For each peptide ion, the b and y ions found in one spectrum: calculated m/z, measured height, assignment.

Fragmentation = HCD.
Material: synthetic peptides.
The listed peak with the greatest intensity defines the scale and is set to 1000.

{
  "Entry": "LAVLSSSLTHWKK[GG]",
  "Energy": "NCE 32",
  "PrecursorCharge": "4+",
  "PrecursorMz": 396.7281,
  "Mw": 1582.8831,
  "ms2": [[185.128,1000,"b2"],[261.156,480,"y1"],[284.197,770,"b3"],[356.698,310,"y4^2"],[389.251,360,"y2"],[397.281,90,"b4"],[407.222,300,"y5^2"],[463.764,140,"y6^2"],[507.280,300,"y7^2"],[550.796,200,"y8^2"],[575.330,520,"y3"],[594.312,280,"y9^2"],[650.854,90,"y10^2"],[712.389,440,"y4"],[813.437,240,"y5"]]
}

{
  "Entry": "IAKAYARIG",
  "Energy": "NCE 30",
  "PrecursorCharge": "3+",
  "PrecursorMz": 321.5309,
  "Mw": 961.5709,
  "ms2": [[189.123,20,"y2"],[345.224,30,"y3"],[389.732,90,"y7^2"],[416.262,150,"y4"],[425.251,30,"y8^2"],[547.324,10,"b5"],[579.325,310,"y5"],[650.362,1000,"y6"],[778.457,20,"y7"]]
}

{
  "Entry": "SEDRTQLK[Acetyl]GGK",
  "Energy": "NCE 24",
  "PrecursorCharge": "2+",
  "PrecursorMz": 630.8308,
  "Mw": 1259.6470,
  "ms2": [[147.113,100,"y1"],[204.134,130,"y2"],[217.082,30,"b2"],[261.156,440,"y3"],[431.261,210,"y4"],[465.280,330,"y8^2"],[488.210,40,"b4"],[500.757,30,"b8^2"],[522.793,1000,"y9^2"],[529.267,30,"b9^2"],[544.345,80,"y5"],[557.778,20,"b10^2"],[589.258,20,"b5"],[672.404,30,"y6"],[717.316,90,"b6"],[773.452,60,"y7"],[830.400,180,"b7"],[1000.506,330,"b8"],[1057.527,110,"b9"],[1114.549,150,"b10"]]
}

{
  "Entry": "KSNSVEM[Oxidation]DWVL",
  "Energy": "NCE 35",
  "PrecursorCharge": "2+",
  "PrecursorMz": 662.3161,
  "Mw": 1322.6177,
  "ms2": [[132.102,240,"y1"],[216.134,40,"b2"],[231.170,250,"y2"],[323.164,20,"b6^2"],[330.177,80,"b3"],[396.681,70,"b7^2"],[417.209,60,"b4"],[454.195,60,"b8^2"],[516.278,270,"b5"],[547.235,60,"b9^2"],[596.769,20,"b10^2"],[645.320,230,"b6"],[792.356,110,"b7"],[907.383,1000,"b8"],[1093.462,230,"b9"],[1192.530,40,"b10"]]
}

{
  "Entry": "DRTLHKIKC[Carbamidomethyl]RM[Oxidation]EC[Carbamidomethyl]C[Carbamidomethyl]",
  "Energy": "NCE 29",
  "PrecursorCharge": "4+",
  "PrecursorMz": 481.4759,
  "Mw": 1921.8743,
  "ms2": [[179.048,920,"y1"],[272.135,20,"b2"],[312.167,140,"b5^2"],[339.079,120,"y2"],[373.183,60,"b3"],[376.214,340,"b6^2"],[432.756,140,"b7^2"],[434.192,40,"y9^3"],[436.915,20,"b10^3"],[479.879,110,"y10^3"],[485.927,90,"b11^3"],[486.267,300,"b4"],[496.804,20,"b8^2"],[528.941,460,"b12^3"],[530.196,30,"y7^2"],[551.256,10,"y12^3"],[582.285,1000,"b13^3"],[586.738,140,"y8^2"],[623.326,130,"b5"],[650.785,230,"y9^2"],[719.315,40,"y10^2"],[751.421,20,"b6"],[864.505,10,"b7"]]
}

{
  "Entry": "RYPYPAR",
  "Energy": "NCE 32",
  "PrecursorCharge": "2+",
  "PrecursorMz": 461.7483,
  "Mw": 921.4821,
  "ms2": [[175.119,1000,"y1"],[246.156,20,"y2"],[302.166,60,"y5^2"],[320.172,200,"b2"],[339.174,20,"b5^2"],[343.209,190,"y3"],[383.698,20,"y6^2"],[417.224,30,"b3"],[506.272,70,"y4"],[580.288,800,"b4"],[603.325,960,"y5"],[677.341,50,"b5"],[748.378,350,"b6"],[766.388,520,"y6"]]
}

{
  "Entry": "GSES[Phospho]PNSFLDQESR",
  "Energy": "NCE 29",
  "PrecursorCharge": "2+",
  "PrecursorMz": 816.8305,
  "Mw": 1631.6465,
  "ms2": [[145.061,60,"b2"],[175.119,110,"y1"],[262.151,390,"y2"],[391.194,240,"y3"],[519.252,560,"y4"],[596.783,430,"y10^2"],[634.279,1000,"y5"],[680.282,70,"y11^2"],[744.804,60,"y12^2"],[747.363,890,"y6"],[788.320,230,"y13^2"],[894.432,730,"y7"],[981.464,600,"y8"],[1095.506,250,"y9"],[1114.409,50,"b10"],[1192.559,750,"y10"],[1359.558,60,"y11"]]
}

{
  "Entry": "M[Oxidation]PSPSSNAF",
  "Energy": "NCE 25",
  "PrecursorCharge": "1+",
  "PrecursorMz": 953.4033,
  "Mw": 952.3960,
  "ms2": [[245.095,130,"b2"],[332.127,90,"b3"],[351.166,30,"y3"],[429.180,10,"b4"],[438.198,30,"y4"],[516.212,100,"b5"],[603.244,70,"b6"],[622.283,1000,"y6"],[709.315,320,"y7"],[717.287,120,"b7"],[788.324,270,"b8"],[806.368,90,"y8"]]
}

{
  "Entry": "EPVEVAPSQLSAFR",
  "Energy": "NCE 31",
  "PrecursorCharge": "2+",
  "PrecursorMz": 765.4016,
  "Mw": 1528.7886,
  "ms2": [[175.119,40,"y1"],[227.103,30,"b2"],[322.187,20,"y2"],[326.171,80,"b3"],[393.224,20,"y3"],[453.246,90,"y8^2"],[455.214,70,"b4"],[480.257,60,"y4"],[488.764,30,"y9^2"],[554.282,40,"b5"],[593.341,50,"y5"],[625.319,30,"b6"],[721.399,40,"y6"],[808.431,50,"y7"],[905.484,1000,"y8"],[976.521,650,"y9"],[1075.589,240,"y10"],[1204.632,170,"y11"],[1303.700,60,"y12"]]
}

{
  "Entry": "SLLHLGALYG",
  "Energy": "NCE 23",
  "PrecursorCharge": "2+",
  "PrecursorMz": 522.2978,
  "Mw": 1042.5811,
  "ms2": [[201.123,20,"b2"],[239.103,440,"y2"],[352.187,20,"y3"],[403.250,70,"b8^2"],[451.266,20,"b4"],[484.782,90,"b9^2"],[564.350,30,"b5"],[621.372,20,"b6"],[692.409,200,"b7"],[805.493,1000,"b8"],[843.472,50,"y8"],[968.556,20,"b9"]]
}